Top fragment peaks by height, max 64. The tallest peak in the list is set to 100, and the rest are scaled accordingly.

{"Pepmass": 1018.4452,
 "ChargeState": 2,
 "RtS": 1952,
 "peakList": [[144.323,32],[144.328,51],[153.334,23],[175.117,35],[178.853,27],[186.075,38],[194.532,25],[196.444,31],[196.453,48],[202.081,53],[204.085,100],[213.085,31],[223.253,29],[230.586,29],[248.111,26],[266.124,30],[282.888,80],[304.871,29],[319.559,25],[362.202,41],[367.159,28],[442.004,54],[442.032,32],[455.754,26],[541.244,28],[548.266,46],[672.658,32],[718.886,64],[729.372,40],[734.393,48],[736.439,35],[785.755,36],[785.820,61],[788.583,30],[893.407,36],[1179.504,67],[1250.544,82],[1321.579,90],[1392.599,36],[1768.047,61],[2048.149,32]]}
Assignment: SNEPDTAAASSNDLDGESQK
Estimated probability: 90%
PTMs: none | Formula: C79H126N24O39 | Monoisotopic mass: 2034.8614 Da | Cleavages seen: 6 of 19 | Source protein: Si:ch73-212j7.3 (A0A671TUE4) | Residues: 802-821 | Taxon: Sparus aurata | Observed mass: 2034.876 Da
Annotated peaks: y3 at 362.202; y5 at 548.266; y11 at 1179.504; y12 at 1250.544; y13 at 1321.579; b2 at 202.081

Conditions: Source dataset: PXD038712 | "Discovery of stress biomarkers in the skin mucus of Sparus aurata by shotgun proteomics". Sample from Sparus aurata. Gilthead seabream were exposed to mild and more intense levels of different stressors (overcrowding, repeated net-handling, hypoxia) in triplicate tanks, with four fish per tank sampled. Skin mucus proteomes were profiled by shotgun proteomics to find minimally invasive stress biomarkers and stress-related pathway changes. Sample conditions: material: skin mucus; treatment: hypoxia. Digestion was done with trypsin. The data come from Q Exactive.